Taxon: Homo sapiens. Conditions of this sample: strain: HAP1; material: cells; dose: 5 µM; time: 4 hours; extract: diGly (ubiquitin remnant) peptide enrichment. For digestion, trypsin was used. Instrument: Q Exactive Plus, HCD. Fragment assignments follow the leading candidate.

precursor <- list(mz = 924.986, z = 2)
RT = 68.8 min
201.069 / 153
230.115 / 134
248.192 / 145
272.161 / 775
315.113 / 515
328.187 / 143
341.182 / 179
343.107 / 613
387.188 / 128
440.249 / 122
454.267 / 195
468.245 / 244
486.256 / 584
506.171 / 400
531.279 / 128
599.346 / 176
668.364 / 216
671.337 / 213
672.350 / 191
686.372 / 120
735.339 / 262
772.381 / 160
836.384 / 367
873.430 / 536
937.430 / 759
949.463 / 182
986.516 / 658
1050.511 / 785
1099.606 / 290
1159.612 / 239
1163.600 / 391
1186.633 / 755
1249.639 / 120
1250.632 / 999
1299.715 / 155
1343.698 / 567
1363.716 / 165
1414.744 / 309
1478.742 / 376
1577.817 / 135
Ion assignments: 531.279 y5; 735.339 y7 +GM[Oxidation]; 836.384 y8 +T; 937.430 y9 +T; 1050.511 y10 +L; 1163.600 y11 +I; 1250.632 y12 +S; 1363.716 y13 +I; 1478.742 y14 +D; 272.161 b3 +TGI; 486.256 b5 +VD; 599.346 b6 +I; 686.372 b7 +S; 1577.817 b16; 671.337 y7-CH4SO; 772.381 y8-CH4SO; 873.430 y9-CH4SO; 986.516 y10-CH4SO; 1099.606 y11-CH4SO; 1186.633 y12-CH4SO; 1299.715 y13-CH4SO; 1414.744 y14-CH4SO; 468.245 b5-H2O; 668.364 b7-H2O; 328.187 internal-IVD
Proposed peptide: TGIVDISILTTGM[Oxidation]SATSR[Label:13C(6)15N(4)] - 99%
Calculated monoisotopic mass: 1847.9538 Da | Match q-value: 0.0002 | Protein: DNA replication licensing factor MCM4 (MCM4, P33991) | Position in protein: 778-795 | Species: Homo sapiens | Observed mass: 1847.957 Da | Order not shown by the fragments: T1-I3, G12-M13, S14-T16, S17-R18